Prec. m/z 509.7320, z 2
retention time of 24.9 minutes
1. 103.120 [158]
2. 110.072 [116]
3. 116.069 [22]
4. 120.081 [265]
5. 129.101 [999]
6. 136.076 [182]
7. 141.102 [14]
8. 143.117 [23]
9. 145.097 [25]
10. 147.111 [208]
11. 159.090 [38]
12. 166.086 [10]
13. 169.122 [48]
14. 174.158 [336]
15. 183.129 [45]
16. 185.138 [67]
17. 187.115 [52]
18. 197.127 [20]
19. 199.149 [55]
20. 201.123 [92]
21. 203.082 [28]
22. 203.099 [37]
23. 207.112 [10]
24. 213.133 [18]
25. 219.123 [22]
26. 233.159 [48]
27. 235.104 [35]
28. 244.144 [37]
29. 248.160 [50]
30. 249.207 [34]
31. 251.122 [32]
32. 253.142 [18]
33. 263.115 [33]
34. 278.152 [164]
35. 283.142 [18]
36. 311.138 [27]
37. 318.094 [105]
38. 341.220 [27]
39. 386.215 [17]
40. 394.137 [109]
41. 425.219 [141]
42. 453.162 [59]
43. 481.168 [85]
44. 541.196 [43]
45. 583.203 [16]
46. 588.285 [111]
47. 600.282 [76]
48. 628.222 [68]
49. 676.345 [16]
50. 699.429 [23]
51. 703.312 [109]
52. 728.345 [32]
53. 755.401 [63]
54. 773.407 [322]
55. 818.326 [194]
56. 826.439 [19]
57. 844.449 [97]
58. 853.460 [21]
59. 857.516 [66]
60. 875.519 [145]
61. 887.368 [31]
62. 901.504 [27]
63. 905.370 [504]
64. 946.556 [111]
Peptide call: LSDDYFMK (prob. 99%)
Formula: C46H67N9O15S | Monoisotopic mass: 1017.4477 Da | Precursor mass error: +1.7 ppm | Intensity explained: 52% | Backbone bonds with an ion: 7 of 7 | Neutral mass: 1017.449 Da
Assigned peaks: 120.081 [imm F] | 129.101 [y1-H2O] | 136.076 [imm Y] | 147.111 [y1] | 201.123 [b2] | 278.152 [y2] | 318.094 [internal SDD] | 425.219 [y3] | 588.285 [y4] | 703.312 [y5] | 818.326 [y6] | 887.368 [y7-H2O] | 905.370 [y7]

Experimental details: The proteins had been digested by trypsin.